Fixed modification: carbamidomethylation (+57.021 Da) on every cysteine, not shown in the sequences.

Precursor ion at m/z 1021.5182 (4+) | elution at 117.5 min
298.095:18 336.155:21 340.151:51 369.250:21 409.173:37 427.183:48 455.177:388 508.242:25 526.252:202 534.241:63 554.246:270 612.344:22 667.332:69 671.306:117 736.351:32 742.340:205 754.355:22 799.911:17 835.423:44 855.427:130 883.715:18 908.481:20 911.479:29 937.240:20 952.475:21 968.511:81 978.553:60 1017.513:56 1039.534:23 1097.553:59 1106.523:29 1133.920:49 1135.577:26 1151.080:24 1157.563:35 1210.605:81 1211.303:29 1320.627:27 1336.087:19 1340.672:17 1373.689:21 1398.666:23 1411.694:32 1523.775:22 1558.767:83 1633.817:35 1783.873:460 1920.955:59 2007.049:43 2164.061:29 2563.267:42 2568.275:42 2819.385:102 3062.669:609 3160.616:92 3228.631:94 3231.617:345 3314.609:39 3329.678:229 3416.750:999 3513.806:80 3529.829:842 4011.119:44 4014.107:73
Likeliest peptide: [Gln->pyro-Glu]-QIDDVLSVASVRPAVLQVECHPYLAQNELIAHCQAR, 0.90
Modified residues: cyclisation to pyroglutamate on the N-terminus
Chemical formula: C177H284N52O55S2
Monoisotopic mass: 4082.0466 Da
Intensity explained: 65%
Bonds covered: 14 of 35
Protein's organism: Rattus norvegicus
Order not shown by the fragments: Q1-D3, V8-C20, P22-Y23, L24-N27, C33-R36
Assigned peaks: 298.10 internal-CH, 336.16 y5(2+), 340.15 b3, 427.18 a4, 455.18 b4, 526.25 a5, 534.24 y4, 554.25 b5, 667.33 b6, 671.31 y5, 736.35 b7-H2O, 742.34 y6, 754.36 b7, 835.42 b8-H2O, 855.43 y7, 952.48 y16-NH3(2+), 968.51 y8, 1097.55 y9, 1523.78 y13, 1783.87 y15, 1920.96 y16, 3228.63 b29, 3329.68 y29, 3416.75 y30, 3529.83 y31

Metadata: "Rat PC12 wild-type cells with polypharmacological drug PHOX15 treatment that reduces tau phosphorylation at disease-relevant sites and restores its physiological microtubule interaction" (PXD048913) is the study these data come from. Organism: Rattus norvegicus. Proteins were digested with trypsin. Spectrometer: Q Exactive.